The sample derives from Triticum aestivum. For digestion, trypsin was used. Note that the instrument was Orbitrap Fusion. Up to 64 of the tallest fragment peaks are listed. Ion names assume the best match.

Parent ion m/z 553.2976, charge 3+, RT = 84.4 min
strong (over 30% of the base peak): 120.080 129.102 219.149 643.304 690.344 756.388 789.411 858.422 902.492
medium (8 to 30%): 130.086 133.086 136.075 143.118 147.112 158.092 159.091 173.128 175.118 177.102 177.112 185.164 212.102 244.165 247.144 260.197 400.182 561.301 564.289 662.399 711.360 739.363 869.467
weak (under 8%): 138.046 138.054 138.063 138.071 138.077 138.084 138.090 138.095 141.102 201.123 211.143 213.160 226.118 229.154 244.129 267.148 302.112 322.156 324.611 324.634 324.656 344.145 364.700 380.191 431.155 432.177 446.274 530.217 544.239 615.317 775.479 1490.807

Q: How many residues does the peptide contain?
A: Length: 14 residues.

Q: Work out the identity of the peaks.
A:
y(1) +K: 147.112
y(2) +L: 260.197
y(3) +W: 446.274
y(4) +D: 561.301
y(5) +E: 690.344
y(6) +V: 789.411
y(7) +L: 902.492
b(2) +DK: 244.129
b(6): 643.304
b(6)++: 322.156
b(7) +I: 756.388
b(8) +L: 869.467
y(1)-H2O: 129.102
y(1)-NH3: 130.086
b(2)-H2O: 226.118
b(7)-NH3: 739.363
int LV-CO: 185.164
int LV: 213.160
int DW: 302.112
int VED: 344.145
int LGND: 400.182
int EDW: 431.155
int EDWL: 544.239
imm. W: 159.091

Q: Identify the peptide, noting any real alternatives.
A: {"DKLGNDILVEDWLK": 0.99}

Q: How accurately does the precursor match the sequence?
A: Compared with the calculated m/z (553.2980), the error amounts to -0.8 ppm.